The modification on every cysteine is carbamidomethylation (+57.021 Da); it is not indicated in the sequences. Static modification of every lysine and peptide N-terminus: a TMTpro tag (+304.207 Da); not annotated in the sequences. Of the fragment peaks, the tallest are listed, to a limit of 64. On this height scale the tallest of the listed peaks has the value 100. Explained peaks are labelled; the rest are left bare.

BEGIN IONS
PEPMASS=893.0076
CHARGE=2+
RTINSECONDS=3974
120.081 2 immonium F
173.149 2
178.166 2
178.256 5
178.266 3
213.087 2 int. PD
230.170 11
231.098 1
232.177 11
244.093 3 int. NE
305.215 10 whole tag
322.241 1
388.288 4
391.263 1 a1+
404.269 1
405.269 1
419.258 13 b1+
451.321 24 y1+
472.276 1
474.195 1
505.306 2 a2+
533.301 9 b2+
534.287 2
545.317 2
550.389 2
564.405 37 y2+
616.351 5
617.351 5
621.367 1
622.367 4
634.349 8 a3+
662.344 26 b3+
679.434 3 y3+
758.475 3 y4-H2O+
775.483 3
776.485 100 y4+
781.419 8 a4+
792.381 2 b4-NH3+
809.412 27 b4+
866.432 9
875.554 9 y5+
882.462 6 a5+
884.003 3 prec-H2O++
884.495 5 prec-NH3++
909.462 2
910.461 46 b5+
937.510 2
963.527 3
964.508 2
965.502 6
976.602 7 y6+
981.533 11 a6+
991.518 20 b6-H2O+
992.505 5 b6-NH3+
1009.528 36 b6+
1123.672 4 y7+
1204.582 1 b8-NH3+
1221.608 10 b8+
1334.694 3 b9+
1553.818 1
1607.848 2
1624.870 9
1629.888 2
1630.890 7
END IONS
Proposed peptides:
  NNEFTVPDLK (prob. 0.99)
Mods: only the fixed ones; Elemental formula: C68[13C]14H131N15[15N]4O24; Calculated monoisotopic mass: 1783.9965 Da; Precursor error: +2.3 ppm; Bond coverage: 9 of 9; Order not fixed by the main ion series: none

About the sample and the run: The sample was obtained from Mus musculus. Sample details: material: heart. Digest: trypsin. Note that the data were acquired on Orbitrap Fusion Lumos with HCD fragmentation.